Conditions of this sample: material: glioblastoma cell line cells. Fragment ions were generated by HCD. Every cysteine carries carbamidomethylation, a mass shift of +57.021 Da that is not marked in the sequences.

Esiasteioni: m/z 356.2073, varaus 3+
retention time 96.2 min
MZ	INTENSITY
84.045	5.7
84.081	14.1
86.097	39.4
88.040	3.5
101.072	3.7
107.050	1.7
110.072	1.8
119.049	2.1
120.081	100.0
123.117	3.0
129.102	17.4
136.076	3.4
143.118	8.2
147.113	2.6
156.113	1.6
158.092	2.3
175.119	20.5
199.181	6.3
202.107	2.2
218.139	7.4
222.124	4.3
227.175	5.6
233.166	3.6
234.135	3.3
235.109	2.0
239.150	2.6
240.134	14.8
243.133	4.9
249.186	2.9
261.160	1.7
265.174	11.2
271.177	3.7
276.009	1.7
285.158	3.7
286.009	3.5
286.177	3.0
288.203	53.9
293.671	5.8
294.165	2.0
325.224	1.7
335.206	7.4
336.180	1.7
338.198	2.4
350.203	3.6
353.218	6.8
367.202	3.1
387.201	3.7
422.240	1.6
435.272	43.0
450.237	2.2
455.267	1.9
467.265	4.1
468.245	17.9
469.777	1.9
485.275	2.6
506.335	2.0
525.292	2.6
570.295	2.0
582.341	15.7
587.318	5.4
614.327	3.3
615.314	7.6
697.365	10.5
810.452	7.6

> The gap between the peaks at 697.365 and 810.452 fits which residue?
The match is leucine or isoleucine (L/I): gap 113.087, residue mass 113.084.

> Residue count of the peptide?
8 amino acid residues.

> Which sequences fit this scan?
QKLDFFIR
Certainty: confident

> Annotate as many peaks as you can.
imm Q-17 84.045, imm K-17 84.081, imm L/I 86.097, imm D 88.040, a1 101.072, b2-18^2 120.081, y1-17 158.092, y1 175.119, y3^2 218.139, internal FI-28 233.166, b4-18^2 234.135, b2-18 239.150, b2-17 240.134, internal FI 261.160, y2-17 271.177, y2 288.203, parent-18^3 350.203, b3-17 353.218, y3 435.272, b4-18 467.265, b4-17 468.245, y7^2 469.777, b4 485.275, y4 582.341, b5-18 614.327, b5-17 615.314, y5 697.365, y6 810.452

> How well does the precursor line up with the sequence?
By calculation the m/z is 356.2063, which means an error of +2.8 ppm.

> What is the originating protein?
Protein-L-isoaspartate O-methyltransferase domain-containing protein 2 (PCMTD2, Q9NV79), residues 123 to 130.